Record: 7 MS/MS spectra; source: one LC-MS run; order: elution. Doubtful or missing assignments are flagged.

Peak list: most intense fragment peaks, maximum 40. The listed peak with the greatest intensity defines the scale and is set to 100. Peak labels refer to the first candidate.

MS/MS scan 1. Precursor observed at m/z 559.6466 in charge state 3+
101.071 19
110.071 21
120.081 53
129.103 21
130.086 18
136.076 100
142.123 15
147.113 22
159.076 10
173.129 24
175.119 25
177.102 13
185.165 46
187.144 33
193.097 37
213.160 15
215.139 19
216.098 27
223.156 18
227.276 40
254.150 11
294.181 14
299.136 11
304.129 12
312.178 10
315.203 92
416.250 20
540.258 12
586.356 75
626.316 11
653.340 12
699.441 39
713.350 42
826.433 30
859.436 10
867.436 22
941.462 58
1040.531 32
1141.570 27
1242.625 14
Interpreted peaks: 101.071 imm(Q), 129.103 y1-H2O, 130.086 y1-NH3, 136.076 imm(Y), 147.113 y1, 185.165 a2, 213.160 b2, 315.203 y3, 416.250 y4, 586.356 y6, 699.441 y7
Proposed peptide: VINTTYASQIGLTPAK
Estimated confidence: 90%

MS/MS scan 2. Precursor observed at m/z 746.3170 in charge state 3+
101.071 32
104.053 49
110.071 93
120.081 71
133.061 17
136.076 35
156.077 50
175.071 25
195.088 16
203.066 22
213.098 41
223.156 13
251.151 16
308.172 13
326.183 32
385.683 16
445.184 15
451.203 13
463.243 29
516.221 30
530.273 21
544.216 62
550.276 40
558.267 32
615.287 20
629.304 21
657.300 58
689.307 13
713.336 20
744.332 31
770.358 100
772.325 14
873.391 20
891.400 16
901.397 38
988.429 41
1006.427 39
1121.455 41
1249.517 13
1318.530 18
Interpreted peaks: 101.071 imm(Q), 104.053 imm(M), 110.071 imm(H), 120.081 imm(F), 136.076 imm(Y), 156.077 y1, 175.071 a2, 195.088 y2-H2O, 203.066 b2, 213.098 y2, 223.156 int(HI-CO), 251.151 int(HI), 308.172 y3-H2O, 326.183 y3, 385.683 y7(2+), 445.184 int(GYSH), 451.203 y8(2+), 463.243 y4, 516.221 a5, 544.216 b5, 550.276 y5, 629.304 a6, 657.300 b6, 713.336 y6, 744.332 b7, 770.358 y7, 873.391 b8-H2O, 891.400 b8, 901.397 y8, 988.429 y9, 1006.427 b9, 1121.455 b10, 1249.517 b11, 1318.530 b12-H2O
Proposed peptide: DSFGHISFDDQSMGYSHLGH
Estimated confidence: 99%

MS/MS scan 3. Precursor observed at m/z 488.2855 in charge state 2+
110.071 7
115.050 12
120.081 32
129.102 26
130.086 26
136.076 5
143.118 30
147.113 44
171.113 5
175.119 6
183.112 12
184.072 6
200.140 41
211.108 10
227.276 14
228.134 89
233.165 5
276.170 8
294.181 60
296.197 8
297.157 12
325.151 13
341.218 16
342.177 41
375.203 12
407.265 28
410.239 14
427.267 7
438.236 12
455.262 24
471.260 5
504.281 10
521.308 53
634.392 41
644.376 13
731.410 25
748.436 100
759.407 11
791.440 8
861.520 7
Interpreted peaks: 115.050 b2, 120.081 imm(F), 129.102 y1-H2O, 130.086 y1-NH3, 143.118 int(GL-CO), 147.113 y1, 171.113 int(GL), 200.140 a3, 228.134 b3, 276.170 y2-H2O, 294.181 y2, 325.151 b4-NH3, 341.218 int(LNI), 342.177 b4, 375.203 int(NLF), 407.265 y3, 427.267 a5, 438.236 b5-NH3, 455.262 b5, 504.281 y4-NH3, 521.308 y4, 634.392 y5, 731.410 y6-NH3, 748.436 y6, 861.520 y7
Proposed peptide: GGLNINLFK
Estimated confidence: 99%

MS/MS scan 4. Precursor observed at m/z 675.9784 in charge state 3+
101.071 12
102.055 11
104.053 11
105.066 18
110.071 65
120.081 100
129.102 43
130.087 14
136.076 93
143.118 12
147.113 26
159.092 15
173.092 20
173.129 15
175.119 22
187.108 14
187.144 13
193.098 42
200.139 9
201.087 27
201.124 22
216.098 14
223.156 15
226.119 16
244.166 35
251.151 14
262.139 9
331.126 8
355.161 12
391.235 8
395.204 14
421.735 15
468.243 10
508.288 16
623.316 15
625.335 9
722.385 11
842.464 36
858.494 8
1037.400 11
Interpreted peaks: 101.071 imm(Q), 102.055 imm(E), 110.071 imm(H), 120.081 imm(F), 129.102 y1-H2O, 130.087 y1-NH3, 136.076 imm(Y), 147.113 y1, 193.098 a2, 226.119 int(PQ), 262.139 y2, 331.126 int(ENS), 355.161 int(PQE), 421.735 y7(2+), 468.243 int(PQEL), 842.464 y7, 1037.400 b9
Proposed peptide: GYFSDHENSFPQELLDK
Estimated confidence: 85%

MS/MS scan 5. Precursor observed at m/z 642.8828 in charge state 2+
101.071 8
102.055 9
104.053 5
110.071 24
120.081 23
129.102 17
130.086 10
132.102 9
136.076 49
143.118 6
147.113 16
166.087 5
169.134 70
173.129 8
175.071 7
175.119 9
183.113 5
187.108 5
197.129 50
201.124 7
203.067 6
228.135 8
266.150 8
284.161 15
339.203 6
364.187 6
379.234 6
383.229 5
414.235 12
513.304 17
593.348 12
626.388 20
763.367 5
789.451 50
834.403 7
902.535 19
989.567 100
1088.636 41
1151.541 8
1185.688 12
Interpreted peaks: 129.102 y1-H2O, 130.086 y1-NH3, 136.076 imm(Y), 147.113 y1, 169.134 a2, 173.129 int(SI-CO), 183.113 int(SI-H2O), 187.108 int(VS), 197.129 b2, 201.124 int(SI), 266.150 int(PVS-H2O), 284.161 int(PVS), 364.187 int(SIY), 383.229 b4, 414.235 y4, 513.304 y5, 593.348 y11(2+), 626.388 y6, 789.451 y7, 902.535 y8, 989.567 y9, 1088.636 y10, 1185.688 y11
Proposed peptide: VPVSIYLVN(-nh3)GIK
Estimated confidence: 70%

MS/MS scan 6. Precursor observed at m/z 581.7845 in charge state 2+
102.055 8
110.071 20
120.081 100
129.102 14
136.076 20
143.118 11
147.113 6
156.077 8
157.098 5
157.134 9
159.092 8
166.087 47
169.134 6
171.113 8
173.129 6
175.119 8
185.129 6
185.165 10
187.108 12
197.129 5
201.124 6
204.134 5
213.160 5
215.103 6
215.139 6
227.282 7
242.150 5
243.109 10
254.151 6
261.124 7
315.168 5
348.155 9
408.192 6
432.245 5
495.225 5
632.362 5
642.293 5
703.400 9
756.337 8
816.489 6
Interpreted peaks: 120.081 imm(F), 136.076 imm(Y), 143.118 int(GL-CO), 157.098 a2, 166.087 y1, 171.113 int(GL), 242.150 int(AGL), 243.109 int(NAG), 261.124 int(PY), 348.155 b3, 408.192 int(PYF), 495.225 b4, 642.293 b5, 756.337 b6
Proposed peptide: SPYFFNAGLF
Estimated confidence: 99%

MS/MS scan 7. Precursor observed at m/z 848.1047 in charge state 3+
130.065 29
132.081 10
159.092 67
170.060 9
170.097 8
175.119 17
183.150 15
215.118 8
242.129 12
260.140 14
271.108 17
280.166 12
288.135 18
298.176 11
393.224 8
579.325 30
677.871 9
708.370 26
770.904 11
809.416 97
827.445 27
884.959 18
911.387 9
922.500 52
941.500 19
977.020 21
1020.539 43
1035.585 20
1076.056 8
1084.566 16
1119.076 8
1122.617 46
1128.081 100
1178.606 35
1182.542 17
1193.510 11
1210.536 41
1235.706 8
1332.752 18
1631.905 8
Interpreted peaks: 159.092 imm(W), 175.119 y1, 260.140 a2, 280.166 int(PLS-H2O), 288.135 b2, 298.176 int(PLS), 393.224 y3, 579.325 y5, 708.370 y6, 809.416 y7, 884.959 y16(2+), 911.387 b8, 922.500 y8, 941.500 y17(2+), 977.020 y18(2+), 1020.539 y19(2+), 1035.585 y9, 1076.056 y20-NH3(2+), 1084.566 y20(2+), 1119.076 y21-H2O(2+), 1122.617 y10, 1128.081 y21(2+), 1178.606 y22(2+), 1182.542 a11, 1193.510 b11-NH3, 1210.536 b11, 1235.706 y11, 1332.752 y12, 1631.905 y15
Proposed peptide: WTSQSALDLGEPLSLITESVFAR plus a sodium ion in place of a proton (+21.982 Da), site not determined
Estimated confidence: 90%

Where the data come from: Enzyme: trypsin. MS/MS fragmentation: HCD.